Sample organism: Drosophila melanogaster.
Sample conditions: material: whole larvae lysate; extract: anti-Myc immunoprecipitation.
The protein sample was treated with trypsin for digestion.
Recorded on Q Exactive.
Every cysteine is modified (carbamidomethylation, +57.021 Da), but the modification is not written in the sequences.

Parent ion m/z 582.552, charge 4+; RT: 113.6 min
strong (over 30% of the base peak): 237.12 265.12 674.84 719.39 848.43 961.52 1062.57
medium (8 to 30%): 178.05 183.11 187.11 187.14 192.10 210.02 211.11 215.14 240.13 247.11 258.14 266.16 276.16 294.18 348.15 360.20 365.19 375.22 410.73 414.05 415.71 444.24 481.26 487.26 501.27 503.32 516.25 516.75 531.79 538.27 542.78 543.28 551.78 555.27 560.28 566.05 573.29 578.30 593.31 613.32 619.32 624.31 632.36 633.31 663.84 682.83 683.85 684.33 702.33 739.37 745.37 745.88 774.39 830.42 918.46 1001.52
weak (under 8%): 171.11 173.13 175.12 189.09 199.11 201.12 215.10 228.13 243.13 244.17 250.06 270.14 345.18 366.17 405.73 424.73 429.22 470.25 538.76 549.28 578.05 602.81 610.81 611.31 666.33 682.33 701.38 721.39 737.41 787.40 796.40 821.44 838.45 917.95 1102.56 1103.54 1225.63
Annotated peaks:
276.16 y2 +EK
375.22 y3 +V
503.32 y4 +K
632.36 y5 +E
719.39 y6 +S
360.20 y6++
848.43 y7 +E
424.73 y7++
961.52 y8 +I
481.26 y8++
1062.57 y9 +T
531.79 y9++
1225.63 y10 +Y
613.32 y10++
663.84 y11++ +T
745.37 y12++ +Y
917.95 y15++ +PFT
228.13 b2 +LN
365.19 b3 +H
737.41 b6 +KPF
838.45 b7 +T
1001.52 b8 +Y
501.27 b8++
1102.56 b9 +T
551.78 b9++
633.31 b10++ +Y
683.85 b11++ +T
258.14 y2-H2O
701.38 y6-H2O
830.42 y7-H2O
415.71 y7-H2O++
211.11 b2-NH3
410.73 b7-H2O++
542.78 b9-H2O++
624.31 b10-H2O++
674.84 b11-H2O++
578.05 precursor-H2O++++
187.14 internal TI-CO
215.14 internal TI
237.12 internal TY-CO
243.13 internal IE
247.11 internal TY-H2O
265.12 internal TY
266.16 internal HK
345.18 internal SEK
348.15 internal TYT-H2O
366.17 internal TYT
444.24 internal SEKV
543.28 b9-H2O++ iso1
578.30 precursor-H2O++++ iso1
745.88 y12++ iso1
918.46 y15++ iso1
Top candidate: LNHKPFTYTYTIESEKVEK
Conf.: firm, 99%
Chemical formula: C107H163N25O33 | Share of listed intensity explained: 68% | Cleavages seen: 15 of 18 | Organism: Drosophila melanogaster | Precursor neutral mass: 2326.179 Da | Order not shown by the fragments: L1-N2, P5-F6, E18-K19